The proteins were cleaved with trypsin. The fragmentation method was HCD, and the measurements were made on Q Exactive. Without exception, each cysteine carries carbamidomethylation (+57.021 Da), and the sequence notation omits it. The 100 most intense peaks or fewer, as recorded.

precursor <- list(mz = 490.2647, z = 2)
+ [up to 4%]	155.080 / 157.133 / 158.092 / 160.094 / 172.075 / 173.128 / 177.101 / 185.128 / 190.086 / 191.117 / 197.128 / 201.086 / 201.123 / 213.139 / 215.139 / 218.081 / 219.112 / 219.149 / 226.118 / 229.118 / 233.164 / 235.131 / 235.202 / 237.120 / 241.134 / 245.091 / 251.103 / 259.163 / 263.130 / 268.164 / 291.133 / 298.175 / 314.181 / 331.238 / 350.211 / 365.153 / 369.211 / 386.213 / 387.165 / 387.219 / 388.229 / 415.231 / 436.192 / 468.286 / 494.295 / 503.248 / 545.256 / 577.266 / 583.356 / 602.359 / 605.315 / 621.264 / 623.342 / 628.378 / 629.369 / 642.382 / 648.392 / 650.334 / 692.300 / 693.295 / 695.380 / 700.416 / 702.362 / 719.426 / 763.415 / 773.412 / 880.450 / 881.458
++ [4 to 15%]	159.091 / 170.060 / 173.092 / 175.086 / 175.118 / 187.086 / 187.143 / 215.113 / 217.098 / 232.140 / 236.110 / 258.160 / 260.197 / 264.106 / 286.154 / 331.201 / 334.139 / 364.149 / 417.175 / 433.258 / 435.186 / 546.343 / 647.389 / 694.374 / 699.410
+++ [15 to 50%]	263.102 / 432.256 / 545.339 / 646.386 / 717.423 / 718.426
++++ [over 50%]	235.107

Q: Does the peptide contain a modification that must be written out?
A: No, none.

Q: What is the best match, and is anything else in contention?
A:
* DFATLTVGR - 99%

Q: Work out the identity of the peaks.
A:
* 175.118 = y(1)
* 232.140 = y(2)
* 432.256 = y(4)
* 545.339 = y(5)
* 646.386 = y(6)
* 717.423 = y(7)
* 263.102 = b(2)
* 334.139 = b(3)
* 435.186 = b(4)
* 158.092 = y(1)-NH3
* 215.113 = y(2)-NH3
* 314.181 = y(3)-NH3
* 415.231 = y(4)-NH3
* 628.378 = y(6)-H2O
* 699.410 = y(7)-H2O
* 350.211 = y(7)-H2O++
* 245.091 = b(2)-H2O
* 417.175 = b(4)-H2O
* 235.107 = a(2)
* 155.080 = internal-AT-H2O
* 173.092 = internal-AT
* 173.128 = internal-TV-CO
* 187.143 = internal-TL-CO
* 191.117 = internal-FA-CO
* 197.128 = internal-TL-H2O
* 201.123 = internal-TV
* 215.139 = internal-TL
* 219.112 = internal-FA
* 236.110 = a(2) M+1
* 264.106 = b(2) M+1
* 433.258 = y(4) M+1
* 436.192 = b(4) M+1
* 546.343 = y(5) M+1
* 647.389 = y(6) M+1
* 648.392 = y(6) M+2
* 700.416 = y(7)-H2O M+1
* 718.426 = y(7) M+1
* 719.426 = y(7) M+2

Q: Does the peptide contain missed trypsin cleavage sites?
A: No.